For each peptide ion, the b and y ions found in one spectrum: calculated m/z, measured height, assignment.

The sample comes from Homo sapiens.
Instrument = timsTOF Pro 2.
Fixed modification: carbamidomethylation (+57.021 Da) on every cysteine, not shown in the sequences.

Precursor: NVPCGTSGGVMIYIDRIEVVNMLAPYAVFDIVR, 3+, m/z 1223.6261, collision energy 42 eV
{502.298, 44} "y4"
{748.435, 78} "y6"
{1031.508, 84} "b19 2+"
{1079.588, 24} "y9"
{1173.539, 27} "b12"
{1248.670, 53} "y21 2+"
{1295.645, 87} "b24 2+"
{1599.838, 29} "y29 2+"
{1679.854, 100} "y30 2+"

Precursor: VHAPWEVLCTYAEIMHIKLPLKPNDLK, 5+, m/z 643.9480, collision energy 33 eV
{462.779, 100} "y8 2+"
{489.267, 27} "y4"
{519.321, 58} "y9 2+"
{586.320, 12} "y5"
{819.415, 46} "b7"
{895.024, 29} "y15 2+"
{924.551, 13} "y8"

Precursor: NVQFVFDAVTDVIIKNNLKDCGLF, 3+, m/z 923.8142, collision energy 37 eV
{214.119, 36} "b2"
{342.177, 47} "b3"
{489.246, 39} "b4"
{588.314, 42} "b5"
{604.808, 48} "y10 2+"
{611.249, 33} "y5"
{661.350, 22} "y11 2+"
{717.892, 23} "y12 2+"
{735.382, 18} "b6"
{767.427, 8} "y13 2+"
{824.940, 29} "y14 2+"
{875.464, 56} "y15 2+"
{924.998, 47} "y16 2+"
{960.517, 100} "y17 2+"
{1018.030, 48} "y18 2+"
{1020.515, 22} "b9"
{1080.514, 29} "y9"
{1091.564, 55} "y19 2+"
{1121.563, 9} "b10"
{1141.099, 42} "y20 2+"
{1208.609, 16} "y10"
{1214.633, 48} "y21 2+"
{1217.625, 29} "b21 2+"
{1278.662, 27} "y22 2+"
{1434.777, 17} "y12"

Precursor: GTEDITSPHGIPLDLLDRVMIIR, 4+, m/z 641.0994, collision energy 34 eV
{498.225, 28} "b10 2+"
{564.850, 100} "y9 2+"
{603.293, 15} "b12 2+"
{631.396, 43} "y5"
{678.905, 59} "y11 2+"
{727.432, 75} "y12 2+"
{787.497, 17} "y6"
{812.484, 29} "y14 2+"

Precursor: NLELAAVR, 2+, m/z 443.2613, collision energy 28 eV
{345.224, 55} "y3"
{357.177, 21} "b3"
{416.262, 100} "y4"
{529.346, 56} "y5"
{658.388, 83} "y6"
{771.472, 52} "y7"